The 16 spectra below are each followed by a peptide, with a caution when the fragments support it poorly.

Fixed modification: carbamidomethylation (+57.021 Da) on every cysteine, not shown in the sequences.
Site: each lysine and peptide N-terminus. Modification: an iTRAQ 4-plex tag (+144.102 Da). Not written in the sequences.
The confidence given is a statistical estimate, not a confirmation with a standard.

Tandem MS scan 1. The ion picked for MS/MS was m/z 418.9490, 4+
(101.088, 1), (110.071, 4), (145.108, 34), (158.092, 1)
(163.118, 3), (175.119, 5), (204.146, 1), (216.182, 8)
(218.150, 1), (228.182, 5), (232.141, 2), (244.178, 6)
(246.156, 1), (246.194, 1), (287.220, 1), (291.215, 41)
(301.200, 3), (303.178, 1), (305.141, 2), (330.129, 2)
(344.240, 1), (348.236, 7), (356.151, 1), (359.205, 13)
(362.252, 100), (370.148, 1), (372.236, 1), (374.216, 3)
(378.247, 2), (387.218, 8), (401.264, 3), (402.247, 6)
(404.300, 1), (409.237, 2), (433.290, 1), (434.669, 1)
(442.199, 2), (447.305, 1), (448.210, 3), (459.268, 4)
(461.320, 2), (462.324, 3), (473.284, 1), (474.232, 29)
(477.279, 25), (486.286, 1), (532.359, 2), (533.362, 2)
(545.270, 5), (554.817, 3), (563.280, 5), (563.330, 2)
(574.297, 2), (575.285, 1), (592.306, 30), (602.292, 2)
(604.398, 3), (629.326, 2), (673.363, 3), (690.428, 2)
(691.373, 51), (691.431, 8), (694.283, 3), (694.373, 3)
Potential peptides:
1. CHHCEESLQGK, fairly high
Precursor mass error: -1.9 ppm
Fragment ions: [(110.071, "Imm-H"), (145.108, "whole tag"), (291.215, "y1"), (305.141, "b1"), (348.236, "y2"), (370.148, "b4++"), (434.669, "b5++"), (442.199, "b2"), (459.268, "y3-NH3")]

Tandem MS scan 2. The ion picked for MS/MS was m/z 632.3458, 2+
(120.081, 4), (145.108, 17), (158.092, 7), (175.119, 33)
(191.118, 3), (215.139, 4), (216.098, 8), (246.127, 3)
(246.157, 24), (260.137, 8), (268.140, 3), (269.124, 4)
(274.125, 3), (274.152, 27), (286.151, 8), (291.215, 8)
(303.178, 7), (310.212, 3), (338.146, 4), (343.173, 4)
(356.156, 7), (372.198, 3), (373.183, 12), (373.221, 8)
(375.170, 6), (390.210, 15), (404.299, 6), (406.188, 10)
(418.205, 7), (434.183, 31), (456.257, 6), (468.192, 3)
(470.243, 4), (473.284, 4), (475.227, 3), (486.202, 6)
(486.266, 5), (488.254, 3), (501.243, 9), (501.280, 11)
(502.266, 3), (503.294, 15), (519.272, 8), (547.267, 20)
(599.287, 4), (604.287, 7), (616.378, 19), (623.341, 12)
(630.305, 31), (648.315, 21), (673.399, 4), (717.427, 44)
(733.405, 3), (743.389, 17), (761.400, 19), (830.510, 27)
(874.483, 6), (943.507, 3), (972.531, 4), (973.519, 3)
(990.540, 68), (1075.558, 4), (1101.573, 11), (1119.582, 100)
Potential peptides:
1. ECLTLLSQR, high
Precursor mass error: -0.3 ppm
Fragment ions: [(145.108, "whole tag"), (158.092, "y1-NH3"), (175.119, "y1"), (215.139, "int LT"), (216.098, "int SQ"), (246.157, "a1"), (274.152, "b1"), (286.151, "y2-NH3"), (303.178, "y2"), (372.198, "y3-H2O"), (373.183, "y3-NH3"), (375.170, "int CLT"), (390.210, "y3"), (406.188, "a2"), (434.183, "b2"), (486.266, "y4-NH3"), (488.254, "int CLTL"), (503.294, "y4"), (519.272, "a3"), (547.267, "b3"), (616.378, "y5"), (623.341, "prec-H2O++"), (630.305, "b4-H2O"), (648.315, "b4"), (717.427, "y6"), (733.405, "a5"), (743.389, "b5-H2O"), (761.400, "b5"), (830.510, "y7"), (874.483, "b6"), (943.507, "b7-H2O"), (972.531, "y8-H2O"), (973.519, "y8-NH3"), (990.540, "y8")]

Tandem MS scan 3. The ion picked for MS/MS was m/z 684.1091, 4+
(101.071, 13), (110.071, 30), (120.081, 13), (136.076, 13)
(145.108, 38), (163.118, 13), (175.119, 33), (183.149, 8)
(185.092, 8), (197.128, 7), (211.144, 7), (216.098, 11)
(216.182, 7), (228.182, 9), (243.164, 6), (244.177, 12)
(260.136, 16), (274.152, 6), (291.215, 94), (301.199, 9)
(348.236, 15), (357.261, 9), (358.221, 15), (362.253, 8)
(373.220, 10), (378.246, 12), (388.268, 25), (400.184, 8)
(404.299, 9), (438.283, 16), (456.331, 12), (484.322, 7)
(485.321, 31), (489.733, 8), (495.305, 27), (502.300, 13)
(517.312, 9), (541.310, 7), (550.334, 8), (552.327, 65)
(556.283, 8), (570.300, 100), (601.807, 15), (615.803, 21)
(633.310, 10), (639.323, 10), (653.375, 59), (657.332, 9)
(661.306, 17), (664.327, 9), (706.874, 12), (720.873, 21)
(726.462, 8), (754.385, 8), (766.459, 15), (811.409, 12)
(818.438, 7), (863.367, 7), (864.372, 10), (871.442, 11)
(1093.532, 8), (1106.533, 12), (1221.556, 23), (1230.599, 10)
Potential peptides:
1. VGGPDPSGPQGHPLPSSQQLTGGFK, high
Precursor mass error: -1.9 ppm
Fragment ions: [(101.071, "Imm-Q"), (110.071, "Imm-H"), (120.081, "Imm-F"), (145.108, "whole tag"), (183.149, "int PL-CO"), (185.092, "int PS"), (211.144, "int PL"), (216.098, "int SQ"), (216.182, "a1"), (244.177, "b1"), (291.215, "y1"), (301.199, "b2"), (358.221, "b3"), (400.184, "int PSSQ"), (438.283, "y2"), (495.305, "y3"), (552.327, "y4"), (570.300, "b5"), (615.803, "b12++"), (653.375, "y5"), (664.327, "b13++"), (720.873, "b14++"), (754.385, "b7"), (766.459, "y6"), (811.409, "b8"), (1093.532, "b11"), (1230.599, "b12")]

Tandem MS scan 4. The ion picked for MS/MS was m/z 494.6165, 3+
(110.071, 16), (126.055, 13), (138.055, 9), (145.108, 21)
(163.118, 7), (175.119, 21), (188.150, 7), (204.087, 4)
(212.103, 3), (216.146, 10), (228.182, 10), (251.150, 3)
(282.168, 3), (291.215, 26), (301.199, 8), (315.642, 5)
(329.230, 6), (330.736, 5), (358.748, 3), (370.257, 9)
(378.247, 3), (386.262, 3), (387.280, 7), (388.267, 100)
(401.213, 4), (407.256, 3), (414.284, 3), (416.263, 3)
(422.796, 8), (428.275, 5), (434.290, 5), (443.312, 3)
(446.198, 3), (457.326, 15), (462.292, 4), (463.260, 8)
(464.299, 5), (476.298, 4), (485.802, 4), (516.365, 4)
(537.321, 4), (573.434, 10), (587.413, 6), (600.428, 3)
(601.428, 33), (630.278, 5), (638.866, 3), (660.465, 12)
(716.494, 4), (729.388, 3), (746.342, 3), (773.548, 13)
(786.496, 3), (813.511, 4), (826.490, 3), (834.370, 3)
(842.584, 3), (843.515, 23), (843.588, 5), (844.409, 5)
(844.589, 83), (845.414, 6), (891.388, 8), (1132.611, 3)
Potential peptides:
1. HLVTTQTEHK, fairly high
Precursor mass error: +2.4 ppm
Fragment ions: [(110.071, "Imm-H"), (145.108, "whole tag"), (282.168, "b1"), (291.215, "y1"), (428.275, "y2"), (463.260, "b7++")]

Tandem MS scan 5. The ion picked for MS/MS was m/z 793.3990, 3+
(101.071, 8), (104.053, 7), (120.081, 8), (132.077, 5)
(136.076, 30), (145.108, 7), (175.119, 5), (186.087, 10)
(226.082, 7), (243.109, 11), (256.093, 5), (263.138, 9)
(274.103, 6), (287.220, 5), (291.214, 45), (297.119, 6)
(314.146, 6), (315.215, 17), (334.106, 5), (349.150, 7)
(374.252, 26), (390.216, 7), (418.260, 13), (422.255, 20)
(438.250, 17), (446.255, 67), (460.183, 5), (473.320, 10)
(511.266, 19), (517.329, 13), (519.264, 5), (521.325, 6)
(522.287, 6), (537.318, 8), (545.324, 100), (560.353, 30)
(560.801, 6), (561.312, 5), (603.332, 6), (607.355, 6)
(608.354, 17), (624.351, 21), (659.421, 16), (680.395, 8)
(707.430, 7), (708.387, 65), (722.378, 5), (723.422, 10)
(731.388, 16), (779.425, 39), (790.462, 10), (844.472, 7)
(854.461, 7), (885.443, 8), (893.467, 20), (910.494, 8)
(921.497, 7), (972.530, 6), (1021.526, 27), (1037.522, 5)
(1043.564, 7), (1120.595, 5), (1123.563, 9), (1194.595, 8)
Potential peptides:
1. GLMVYANQVASDMMVSVM[+15.9949]K, medium
2. GLMVYANQVASDMM[+15.9949]VSVMK, very low
Fragment ions for the first candidate: [(101.071, "Imm-Q"), (104.053, "Imm-M"), (136.076, "Imm-Y"), (145.108, "whole tag"), (186.087, "int AN"), (243.109, "int NQ"), (256.093, "int ASD-H2O"), (263.138, "int VY"), (274.103, "int ASD"), (287.220, "a2"), (291.214, "y1"), (314.146, "int ANQ"), (315.215, "b2"), (334.106, "int SDM"), (349.150, "int YAN"), (374.252, "y2-CH4SO"), (418.260, "a3"), (438.250, "y2"), (446.255, "b3"), (473.320, "y3-CH4SO"), (517.329, "a4"), (537.318, "y3"), (545.324, "b4"), (560.353, "y4-CH4SO"), (624.351, "y4"), (659.421, "y5-CH4SO"), (680.395, "a5"), (708.387, "b5"), (723.422, "y5"), (779.425, "b6"), (790.462, "y6-CH4SO"), (854.461, "y6"), (893.467, "b7"), (921.497, "y7-CH4SO"), (1021.526, "b8"), (1120.595, "b9"), (1123.563, "y9-CH4SO"), (1194.595, "y10-CH4SO")]

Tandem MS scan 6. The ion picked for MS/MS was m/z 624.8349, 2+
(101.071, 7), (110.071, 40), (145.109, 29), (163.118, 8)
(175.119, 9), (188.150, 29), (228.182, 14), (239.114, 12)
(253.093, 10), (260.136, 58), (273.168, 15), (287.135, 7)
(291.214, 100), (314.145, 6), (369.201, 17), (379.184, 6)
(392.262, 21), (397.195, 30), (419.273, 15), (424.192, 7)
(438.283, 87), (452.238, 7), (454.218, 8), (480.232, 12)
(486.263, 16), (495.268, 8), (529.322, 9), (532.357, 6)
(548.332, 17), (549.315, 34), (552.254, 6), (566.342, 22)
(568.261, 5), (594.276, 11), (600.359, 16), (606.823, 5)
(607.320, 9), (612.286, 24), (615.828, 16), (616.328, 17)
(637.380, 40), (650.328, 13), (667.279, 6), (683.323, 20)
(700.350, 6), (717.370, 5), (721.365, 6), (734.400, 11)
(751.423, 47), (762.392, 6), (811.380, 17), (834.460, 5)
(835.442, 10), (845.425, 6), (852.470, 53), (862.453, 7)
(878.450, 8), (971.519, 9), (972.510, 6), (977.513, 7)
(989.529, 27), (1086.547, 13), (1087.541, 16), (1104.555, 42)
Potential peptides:
1. DHTNAQFK, high
Precursor mass error: +4.0 ppm
Fragment ions: [(101.071, "Imm-Q"), (110.071, "Imm-H"), (145.109, "whole tag"), (239.114, "int HT"), (260.136, "b1"), (287.135, "int TNA"), (291.214, "y1"), (314.145, "int NAQ"), (369.201, "a2"), (379.184, "b2-H2O"), (397.195, "b2"), (424.192, "int HTNA"), (438.283, "y2"), (480.232, "b3-H2O"), (486.263, "y7-H2O++"), (495.268, "y7++"), (548.332, "y3-H2O"), (549.315, "y3-NH3"), (566.342, "y3"), (594.276, "b4-H2O"), (612.286, "b4"), (615.828, "prec-H2O++"), (616.328, "prec-H2O++ isotope"), (637.380, "y4"), (683.323, "b5"), (734.400, "y5-NH3"), (751.423, "y5"), (811.380, "b6"), (834.460, "y6-H2O"), (835.442, "y6-NH3"), (852.470, "y6"), (971.519, "y7-H2O"), (972.510, "y7-NH3"), (989.529, "y7")]

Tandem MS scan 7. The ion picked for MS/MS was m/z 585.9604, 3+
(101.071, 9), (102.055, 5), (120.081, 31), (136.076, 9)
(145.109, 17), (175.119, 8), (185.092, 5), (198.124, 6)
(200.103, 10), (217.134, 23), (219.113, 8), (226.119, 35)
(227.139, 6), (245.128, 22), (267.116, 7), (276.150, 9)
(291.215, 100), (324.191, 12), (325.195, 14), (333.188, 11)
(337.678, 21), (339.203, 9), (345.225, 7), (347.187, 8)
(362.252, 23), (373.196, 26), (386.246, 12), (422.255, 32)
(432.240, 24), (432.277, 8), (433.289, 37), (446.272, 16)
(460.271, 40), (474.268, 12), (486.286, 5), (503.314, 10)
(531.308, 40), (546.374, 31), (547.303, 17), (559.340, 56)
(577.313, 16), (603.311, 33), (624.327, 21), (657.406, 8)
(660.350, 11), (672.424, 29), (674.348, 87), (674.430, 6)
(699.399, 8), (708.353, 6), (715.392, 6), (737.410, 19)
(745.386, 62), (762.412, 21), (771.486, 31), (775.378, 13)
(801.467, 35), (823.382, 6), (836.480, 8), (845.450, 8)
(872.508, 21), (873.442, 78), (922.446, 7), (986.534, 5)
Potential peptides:
1. MVGVPAAFDM[+15.9949]MLTGR, medium
2. M[+15.9949]VGVPAAFDMMLTGR, very low
3. MVGVP[+15.9949]AAFDMMLTGR, very low
Fragment ions for the first candidate: [(120.081, "Imm-F"), (145.109, "whole tag"), (175.119, "y1"), (276.150, "b1"), (333.188, "y3"), (432.240, "b3"), (446.272, "y4"), (503.314, "a4"), (531.308, "b4"), (577.313, "y5"), (660.350, "y6-CH4SO"), (699.399, "b6"), (775.378, "y7-CH4SO"), (922.446, "y8-CH4SO")]

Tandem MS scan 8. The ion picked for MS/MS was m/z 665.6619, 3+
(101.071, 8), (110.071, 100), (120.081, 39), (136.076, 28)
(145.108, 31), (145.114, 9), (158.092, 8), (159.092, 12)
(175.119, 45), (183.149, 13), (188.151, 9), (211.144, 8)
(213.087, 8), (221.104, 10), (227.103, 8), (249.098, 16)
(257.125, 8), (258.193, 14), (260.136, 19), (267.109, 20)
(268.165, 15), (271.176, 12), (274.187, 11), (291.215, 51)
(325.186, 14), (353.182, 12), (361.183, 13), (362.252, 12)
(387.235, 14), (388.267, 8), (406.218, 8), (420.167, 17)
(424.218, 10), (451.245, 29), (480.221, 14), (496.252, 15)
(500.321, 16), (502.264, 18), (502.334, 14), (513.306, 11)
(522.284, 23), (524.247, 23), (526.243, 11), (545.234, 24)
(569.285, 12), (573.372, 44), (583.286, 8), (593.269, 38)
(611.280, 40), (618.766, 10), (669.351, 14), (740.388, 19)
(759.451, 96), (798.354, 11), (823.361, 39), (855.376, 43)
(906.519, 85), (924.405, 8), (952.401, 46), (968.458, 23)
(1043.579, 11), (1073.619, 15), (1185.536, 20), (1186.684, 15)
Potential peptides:
1. DTYSPDEHFWATLIR, high
Precursor mass error: -0.9 ppm
Fragment ions: [(110.071, "Imm-H"), (120.081, "Imm-F"), (136.076, "Imm-Y"), (145.108, "whole tag"), (158.092, "y1-NH3"), (159.092, "Imm-W"), (175.119, "y1"), (213.087, "int PD"), (249.098, "int EH-H2O"), (260.136, "b1"), (267.109, "int EH"), (271.176, "y2-NH3"), (361.183, "b2"), (496.252, "a3"), (502.334, "y4"), (524.247, "b3"), (545.234, "b8++"), (573.372, "y5"), (583.286, "a4"), (593.269, "b4-H2O"), (611.280, "b4"), (618.766, "b9++"), (759.451, "y6"), (823.361, "b6"), (906.519, "y7"), (924.405, "a7"), (952.401, "b7"), (1043.579, "y8")]

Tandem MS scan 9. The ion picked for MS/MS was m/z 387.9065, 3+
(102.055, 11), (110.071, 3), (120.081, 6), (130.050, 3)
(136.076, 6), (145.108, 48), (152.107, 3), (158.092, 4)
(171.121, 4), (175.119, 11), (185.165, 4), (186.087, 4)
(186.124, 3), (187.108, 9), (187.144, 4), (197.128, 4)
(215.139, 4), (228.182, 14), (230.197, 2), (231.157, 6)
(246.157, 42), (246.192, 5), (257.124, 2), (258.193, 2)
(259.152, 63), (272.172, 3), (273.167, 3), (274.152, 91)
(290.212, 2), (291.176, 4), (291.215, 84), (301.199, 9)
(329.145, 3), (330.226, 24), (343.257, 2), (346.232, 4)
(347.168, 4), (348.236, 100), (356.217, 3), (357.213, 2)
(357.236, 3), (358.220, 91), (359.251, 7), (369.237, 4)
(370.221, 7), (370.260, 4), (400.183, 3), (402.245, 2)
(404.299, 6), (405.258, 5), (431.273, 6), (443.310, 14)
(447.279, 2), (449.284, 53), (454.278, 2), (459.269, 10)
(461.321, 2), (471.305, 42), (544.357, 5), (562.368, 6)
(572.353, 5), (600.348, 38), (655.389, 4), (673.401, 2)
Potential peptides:
1. NVLELTGK, high
Precursor mass error: -2.7 ppm
Fragment ions: [(102.055, "Imm-E"), (145.108, "whole tag"), (187.144, "int LT-CO"), (197.128, "int LT-H2O"), (215.139, "int LT"), (231.157, "a1"), (259.152, "b1"), (291.215, "y1"), (330.226, "a2"), (348.236, "y2"), (356.217, "int LEL"), (358.220, "b2"), (431.273, "y3-H2O"), (443.310, "a3"), (449.284, "y3"), (454.278, "b3-NH3"), (471.305, "b3"), (544.357, "y4-H2O"), (562.368, "y4"), (572.353, "a4"), (600.348, "b4"), (673.401, "y5-H2O")]

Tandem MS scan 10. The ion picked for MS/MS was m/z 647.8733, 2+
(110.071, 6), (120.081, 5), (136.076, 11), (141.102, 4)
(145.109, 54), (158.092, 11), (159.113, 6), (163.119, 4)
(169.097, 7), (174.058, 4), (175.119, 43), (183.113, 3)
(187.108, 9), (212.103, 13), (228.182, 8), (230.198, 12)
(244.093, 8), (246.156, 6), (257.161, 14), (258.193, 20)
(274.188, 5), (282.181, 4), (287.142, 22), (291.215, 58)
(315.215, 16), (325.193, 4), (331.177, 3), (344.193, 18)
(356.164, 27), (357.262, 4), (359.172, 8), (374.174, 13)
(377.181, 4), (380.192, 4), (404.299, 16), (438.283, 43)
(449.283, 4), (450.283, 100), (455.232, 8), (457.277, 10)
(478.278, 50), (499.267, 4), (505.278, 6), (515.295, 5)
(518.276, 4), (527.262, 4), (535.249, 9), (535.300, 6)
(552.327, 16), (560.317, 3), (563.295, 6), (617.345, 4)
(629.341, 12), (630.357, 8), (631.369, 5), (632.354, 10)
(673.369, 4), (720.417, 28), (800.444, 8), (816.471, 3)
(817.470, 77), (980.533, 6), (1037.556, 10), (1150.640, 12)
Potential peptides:
1. IGYPAPNFK, high
Precursor mass error: -0.3 ppm
Fragment ions: [(120.081, "Imm-F"), (136.076, "Imm-Y"), (141.102, "int PA-CO"), (145.109, "whole tag"), (169.097, "int PA"), (212.103, "int PN"), (230.198, "a1"), (258.193, "b1"), (274.188, "y1-NH3"), (291.215, "y1"), (315.215, "b2"), (325.193, "y4++"), (359.172, "int PNF"), (380.192, "int PAPN"), (438.283, "y2"), (450.283, "a3"), (478.278, "b3"), (527.262, "int PAPNF"), (535.300, "y3-NH3"), (552.327, "y3"), (631.369, "y4-H2O"), (632.354, "y4-NH3"), (720.417, "y5"), (800.444, "y6-NH3"), (817.470, "y6"), (980.533, "y7"), (1037.556, "y8")]

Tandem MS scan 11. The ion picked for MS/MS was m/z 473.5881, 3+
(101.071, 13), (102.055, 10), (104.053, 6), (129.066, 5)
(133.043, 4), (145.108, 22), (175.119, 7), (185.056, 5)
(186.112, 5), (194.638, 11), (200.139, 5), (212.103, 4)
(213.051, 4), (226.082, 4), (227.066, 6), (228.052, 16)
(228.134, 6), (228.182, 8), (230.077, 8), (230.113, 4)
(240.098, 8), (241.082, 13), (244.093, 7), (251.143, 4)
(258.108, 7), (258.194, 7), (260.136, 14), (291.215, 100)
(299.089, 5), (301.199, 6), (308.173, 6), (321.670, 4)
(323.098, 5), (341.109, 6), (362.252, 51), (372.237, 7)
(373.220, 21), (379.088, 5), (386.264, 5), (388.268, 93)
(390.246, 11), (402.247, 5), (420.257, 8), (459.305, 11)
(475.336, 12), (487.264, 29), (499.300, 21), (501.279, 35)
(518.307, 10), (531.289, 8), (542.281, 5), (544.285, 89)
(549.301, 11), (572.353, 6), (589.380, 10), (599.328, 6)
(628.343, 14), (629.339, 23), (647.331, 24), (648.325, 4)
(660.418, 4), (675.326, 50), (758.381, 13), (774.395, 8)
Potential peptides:
1. LNDGMVQEPK, high
Precursor mass error: -3.8 ppm
Fragment ions: [(101.071, "Imm-Q"), (102.055, "Imm-E"), (104.053, "Imm-M"), (145.108, "whole tag"), (194.638, "y2++"), (200.139, "int VQ-CO"), (228.134, "int VQ"), (230.077, "int ND"), (230.113, "int QE-CO"), (240.098, "int QE-H2O"), (258.108, "int QE"), (258.194, "b1"), (291.215, "y1"), (372.237, "b2"), (388.268, "y2"), (487.264, "b3"), (499.300, "y3-H2O"), (544.285, "b4"), (628.343, "y4-NH3"), (647.331, "a5"), (675.326, "b5"), (774.395, "b6")]

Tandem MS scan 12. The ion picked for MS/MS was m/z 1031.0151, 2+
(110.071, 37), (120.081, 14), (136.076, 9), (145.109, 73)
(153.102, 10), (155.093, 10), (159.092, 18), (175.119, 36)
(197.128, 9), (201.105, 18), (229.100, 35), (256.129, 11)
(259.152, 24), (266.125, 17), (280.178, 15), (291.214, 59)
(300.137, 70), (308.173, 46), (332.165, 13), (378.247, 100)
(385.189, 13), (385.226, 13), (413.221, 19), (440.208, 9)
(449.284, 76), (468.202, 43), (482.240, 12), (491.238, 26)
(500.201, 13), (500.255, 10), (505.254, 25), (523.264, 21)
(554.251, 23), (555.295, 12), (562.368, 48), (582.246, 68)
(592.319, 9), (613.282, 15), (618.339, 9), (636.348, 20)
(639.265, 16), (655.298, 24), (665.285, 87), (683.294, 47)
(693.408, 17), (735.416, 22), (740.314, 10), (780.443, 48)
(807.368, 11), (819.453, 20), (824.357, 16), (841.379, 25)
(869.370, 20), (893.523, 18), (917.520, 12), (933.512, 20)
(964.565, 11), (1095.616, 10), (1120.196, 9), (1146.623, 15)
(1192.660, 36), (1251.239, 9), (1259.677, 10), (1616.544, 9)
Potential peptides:
1. YCNTWPMAISMLASK, high
Precursor mass error: +0.9 ppm
Fragment ions: [(136.076, "Imm-Y"), (145.109, "whole tag"), (159.092, "Imm-W"), (201.105, "int PM-CO"), (229.100, "int PM"), (280.178, "a1"), (291.214, "y1"), (300.137, "int PMA"), (308.173, "b1"), (332.165, "int ISM"), (378.247, "y2"), (385.189, "int TWP"), (413.221, "int PMAI"), (440.208, "a2"), (449.284, "y3"), (468.202, "b2"), (500.255, "int PMAIS"), (554.251, "a3"), (562.368, "y4"), (582.246, "b3"), (655.298, "a4"), (665.285, "b4-H2O"), (683.294, "b4"), (693.408, "y5"), (780.443, "y6"), (841.379, "a5"), (869.370, "b5"), (893.523, "y7"), (964.565, "y8"), (1192.660, "y10")]

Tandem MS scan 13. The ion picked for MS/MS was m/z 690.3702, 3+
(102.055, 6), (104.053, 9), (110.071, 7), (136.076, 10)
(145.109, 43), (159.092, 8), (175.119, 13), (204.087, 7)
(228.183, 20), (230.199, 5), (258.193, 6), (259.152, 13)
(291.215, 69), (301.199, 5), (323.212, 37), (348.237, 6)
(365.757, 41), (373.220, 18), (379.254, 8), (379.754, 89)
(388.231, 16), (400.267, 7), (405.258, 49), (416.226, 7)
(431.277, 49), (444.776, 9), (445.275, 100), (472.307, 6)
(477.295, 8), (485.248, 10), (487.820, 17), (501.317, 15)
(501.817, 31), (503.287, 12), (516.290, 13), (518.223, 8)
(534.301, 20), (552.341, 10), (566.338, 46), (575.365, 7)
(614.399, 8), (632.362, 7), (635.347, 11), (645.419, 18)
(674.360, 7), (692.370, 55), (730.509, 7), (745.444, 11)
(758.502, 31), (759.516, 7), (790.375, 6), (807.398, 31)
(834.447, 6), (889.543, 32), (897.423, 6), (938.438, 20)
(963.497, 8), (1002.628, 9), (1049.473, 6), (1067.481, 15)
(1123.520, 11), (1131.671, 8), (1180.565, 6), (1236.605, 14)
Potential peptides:
1. IDKLMIEMDGTENK, high
Precursor mass error: -1.1 ppm
Fragment ions: [(102.055, "Imm-E"), (104.053, "Imm-M"), (145.109, "whole tag"), (230.199, "a1"), (258.193, "b1"), (291.215, "y1"), (323.212, "b3++"), (373.220, "b2"), (379.754, "b4++"), (388.231, "y2-NH3"), (405.258, "y2"), (445.275, "b5++"), (501.317, "int DKL"), (501.817, "b6++"), (516.290, "y3-H2O"), (534.301, "y3"), (566.338, "b7++"), (635.347, "y4"), (645.419, "b3"), (674.360, "y5-H2O"), (692.370, "y5"), (730.509, "a4"), (758.502, "b4"), (790.375, "y6-NH3"), (807.398, "y6"), (889.543, "b5"), (938.438, "y7"), (1002.628, "b6"), (1049.473, "y8-H2O"), (1067.481, "y8"), (1131.671, "b7"), (1180.565, "y9")]

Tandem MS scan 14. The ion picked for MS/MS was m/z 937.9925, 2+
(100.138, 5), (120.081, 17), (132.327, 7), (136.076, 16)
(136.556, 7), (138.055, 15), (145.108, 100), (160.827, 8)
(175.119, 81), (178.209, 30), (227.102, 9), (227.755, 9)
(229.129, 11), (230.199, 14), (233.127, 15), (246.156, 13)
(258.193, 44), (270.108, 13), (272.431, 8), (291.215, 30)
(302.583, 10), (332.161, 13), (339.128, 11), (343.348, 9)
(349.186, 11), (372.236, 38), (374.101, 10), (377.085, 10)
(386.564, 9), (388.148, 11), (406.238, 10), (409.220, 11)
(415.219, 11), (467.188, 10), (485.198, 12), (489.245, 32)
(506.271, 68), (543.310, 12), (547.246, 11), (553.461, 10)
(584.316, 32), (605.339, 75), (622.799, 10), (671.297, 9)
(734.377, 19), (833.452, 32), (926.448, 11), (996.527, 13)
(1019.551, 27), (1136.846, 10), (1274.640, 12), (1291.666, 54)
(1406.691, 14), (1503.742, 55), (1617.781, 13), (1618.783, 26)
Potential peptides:
1. INPDGSQSVVEVPYAR, high
Precursor mass error: +2.6 ppm
Fragment ions: [(136.076, "Imm-Y"), (145.108, "whole tag"), (175.119, "y1"), (229.129, "y2-NH3"), (230.199, "a1"), (246.156, "y2"), (258.193, "b1"), (270.108, "int PDG"), (332.161, "int PYA"), (372.236, "b2"), (388.148, "int DGSQ"), (409.220, "y3"), (415.219, "int SVVE"), (485.198, "int PDGSQ"), (489.245, "y4-NH3"), (506.271, "y4"), (584.316, "b4"), (605.339, "y5"), (734.377, "y6"), (833.452, "y7"), (1019.551, "y9"), (1274.640, "y12-NH3"), (1291.666, "y12"), (1406.691, "y13"), (1503.742, "y14"), (1617.781, "y15"), (1618.783, "y15 isotope")]

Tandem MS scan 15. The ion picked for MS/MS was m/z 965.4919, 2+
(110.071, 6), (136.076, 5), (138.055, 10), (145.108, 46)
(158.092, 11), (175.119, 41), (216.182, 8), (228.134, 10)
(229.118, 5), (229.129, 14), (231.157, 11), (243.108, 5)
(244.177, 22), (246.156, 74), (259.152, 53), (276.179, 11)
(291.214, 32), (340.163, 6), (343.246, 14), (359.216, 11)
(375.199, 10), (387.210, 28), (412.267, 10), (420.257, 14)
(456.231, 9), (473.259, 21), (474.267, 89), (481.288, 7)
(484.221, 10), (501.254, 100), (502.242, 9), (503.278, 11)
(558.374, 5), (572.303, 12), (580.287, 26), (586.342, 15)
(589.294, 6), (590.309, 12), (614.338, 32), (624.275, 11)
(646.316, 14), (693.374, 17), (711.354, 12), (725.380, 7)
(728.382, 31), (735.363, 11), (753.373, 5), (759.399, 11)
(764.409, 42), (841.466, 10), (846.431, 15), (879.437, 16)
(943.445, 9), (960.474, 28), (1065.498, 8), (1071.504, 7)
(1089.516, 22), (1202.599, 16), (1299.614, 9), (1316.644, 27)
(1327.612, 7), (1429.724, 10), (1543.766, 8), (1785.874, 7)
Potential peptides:
1. NQNINLENSLGDVEAR, high
Precursor mass error: +1.0 ppm
Fragment ions: [(145.108, "whole tag"), (158.092, "y1-NH3"), (175.119, "y1"), (228.134, "int NI"), (229.118, "int VE"), (229.129, "y2-NH3"), (231.157, "a1"), (243.108, "int QN"), (246.156, "y2"), (259.152, "b1"), (359.216, "a2"), (375.199, "y3"), (387.210, "b2"), (473.259, "a3"), (474.267, "y4"), (501.254, "b3"), (586.342, "a4"), (589.294, "y5"), (614.338, "b4"), (646.316, "y6"), (711.354, "b5-NH3"), (728.382, "b5"), (759.399, "y7"), (841.466, "b6"), (846.431, "y8"), (943.445, "y9-NH3"), (960.474, "y9"), (1071.504, "y10-H2O"), (1089.516, "y10"), (1202.599, "y11"), (1299.614, "y12-NH3"), (1316.644, "y12"), (1429.724, "y13"), (1543.766, "y14")]

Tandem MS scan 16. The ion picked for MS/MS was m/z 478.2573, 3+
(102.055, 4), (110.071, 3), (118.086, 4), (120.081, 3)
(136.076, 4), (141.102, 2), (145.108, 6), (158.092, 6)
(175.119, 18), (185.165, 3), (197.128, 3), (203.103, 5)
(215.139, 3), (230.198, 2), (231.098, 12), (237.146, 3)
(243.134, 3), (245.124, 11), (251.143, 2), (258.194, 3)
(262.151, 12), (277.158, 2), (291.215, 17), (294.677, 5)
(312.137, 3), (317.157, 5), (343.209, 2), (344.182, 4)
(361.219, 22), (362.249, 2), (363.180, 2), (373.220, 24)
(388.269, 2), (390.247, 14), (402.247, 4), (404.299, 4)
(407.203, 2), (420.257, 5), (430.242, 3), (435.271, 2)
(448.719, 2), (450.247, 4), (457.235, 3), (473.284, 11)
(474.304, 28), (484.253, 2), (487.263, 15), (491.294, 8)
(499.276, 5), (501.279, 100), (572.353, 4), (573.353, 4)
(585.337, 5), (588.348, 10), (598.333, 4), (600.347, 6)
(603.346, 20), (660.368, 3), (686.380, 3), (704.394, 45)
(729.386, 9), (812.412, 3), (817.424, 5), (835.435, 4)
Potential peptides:
1. LDQPMTEIVSR, high
Precursor mass error: -0.9 ppm
Fragment ions: [(102.055, "Imm-E"), (145.108, "whole tag"), (158.092, "y1-NH3"), (175.119, "y1"), (203.103, "int TE-CO"), (215.139, "int EI-CO"), (230.198, "a1"), (231.098, "int TE"), (243.134, "int EI"), (245.124, "y2-NH3"), (258.194, "b1"), (262.151, "y2"), (343.209, "y3-H2O"), (344.182, "int TEI"), (361.219, "y3"), (373.220, "b2"), (473.284, "a3"), (474.304, "y4"), (484.253, "b3-NH3"), (501.279, "b3"), (585.337, "y5-H2O"), (598.333, "b4"), (603.346, "y5"), (686.380, "y6-H2O"), (704.394, "y6"), (812.412, "b6-H2O"), (817.424, "y7-H2O"), (835.435, "y7")]

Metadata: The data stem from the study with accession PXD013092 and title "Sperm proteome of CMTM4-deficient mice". Organism: Mus musculus. Protease used: trypsin. The data come from Q Exactive.